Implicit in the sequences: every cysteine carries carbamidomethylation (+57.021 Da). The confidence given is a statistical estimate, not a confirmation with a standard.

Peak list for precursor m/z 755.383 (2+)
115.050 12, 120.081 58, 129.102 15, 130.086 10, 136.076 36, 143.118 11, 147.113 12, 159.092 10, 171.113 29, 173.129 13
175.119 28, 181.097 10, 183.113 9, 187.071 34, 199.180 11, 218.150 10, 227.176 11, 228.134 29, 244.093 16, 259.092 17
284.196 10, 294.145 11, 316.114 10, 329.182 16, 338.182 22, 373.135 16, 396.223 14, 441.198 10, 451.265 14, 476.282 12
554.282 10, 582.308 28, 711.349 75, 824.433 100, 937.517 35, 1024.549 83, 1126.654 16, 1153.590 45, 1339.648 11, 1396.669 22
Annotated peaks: 115.050 GG internal | 136.076 Imm-Y | 143.118 a2 | 171.113 b2 | 175.119 y1 | 187.071 GE internal | 199.180 LL-CO internal | 227.176 LL internal | 228.134 b3 | 244.093 GGE internal | 259.092 EE internal | 316.114 GEE internal | 338.182 y2 | 373.135 GGEE internal | 451.265 y3 | 582.308 y4 | 711.349 y5 | 824.433 y6 | 937.517 y7 | 1024.549 y8 | 1153.590 y9 | 1339.648 y11 | 1396.669 y12
Peptide matches:
- LGGEESLLEMLYR	firm, 99%
Intensity explained: 74%
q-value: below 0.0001
Source protein: Protein phosphatase 6 regulatory subunit 2 (ppp6r2a, A0A8P4KSE6)
Species: Dicentrarchus labrax
Precursor neutral mass: 1508.751 Da

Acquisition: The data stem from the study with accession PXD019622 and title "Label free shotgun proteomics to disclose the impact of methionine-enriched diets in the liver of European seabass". The sample comes from Dicentrarchus labrax. Sample details: material: liver; time: 85 days of feeding. Enzyme: trypsin. The instrument in this experiment was Q Exactive.